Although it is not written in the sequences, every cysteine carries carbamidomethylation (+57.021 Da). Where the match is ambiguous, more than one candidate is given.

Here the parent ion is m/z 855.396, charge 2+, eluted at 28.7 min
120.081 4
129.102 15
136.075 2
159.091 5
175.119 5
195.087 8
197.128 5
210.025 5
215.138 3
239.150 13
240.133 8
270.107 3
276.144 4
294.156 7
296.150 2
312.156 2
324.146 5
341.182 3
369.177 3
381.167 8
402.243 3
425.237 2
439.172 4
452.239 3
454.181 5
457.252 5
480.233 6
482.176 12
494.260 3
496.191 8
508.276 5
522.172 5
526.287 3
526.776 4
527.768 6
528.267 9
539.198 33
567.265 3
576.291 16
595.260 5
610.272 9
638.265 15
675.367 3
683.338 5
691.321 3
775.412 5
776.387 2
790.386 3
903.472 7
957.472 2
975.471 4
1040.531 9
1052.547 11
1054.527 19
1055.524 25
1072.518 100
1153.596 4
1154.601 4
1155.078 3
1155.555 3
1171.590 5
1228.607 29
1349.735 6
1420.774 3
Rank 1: (+43.01)-DWHGVPGQVDAAMAGR
Estimated confidence: probable, 85%
Mods: carbamylation on the N-terminus | Chemical formula: C72H108N24O23S | Neutral mass: 1708.777 Da | Order not shown by the fragments: D1-W2, G7-Q8, A11-G15
Ions assigned: 175.119 = y1, 576.291 = y6, 691.321 = y7, 790.386 = y8, 975.471 = y10, 1072.518 = y11, 1171.590 = y12, 1228.607 = y13, 683.338 = y14 2+, 482.176 = b3, 539.198 = b4, 638.265 = b5, 454.181 = a3, 610.272 = a5, 195.087 = internal-HG, 197.128 = internal-VP, 294.156 = internal-HGV, 296.150 = internal-WH-CO, 324.146 = internal-WH, 381.167 = internal-WHG, 480.233 = internal-WHGV, 159.091 = W immonium

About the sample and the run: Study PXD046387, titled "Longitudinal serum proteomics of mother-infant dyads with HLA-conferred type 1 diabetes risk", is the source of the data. The sample was obtained from Homo sapiens. Experimental condition: material: serum; clinical group: HLA-conferred type 1 diabetes risk; time: time of delivery. Proteins were digested with trypsin. Measured on Q Exactive HF (HCD).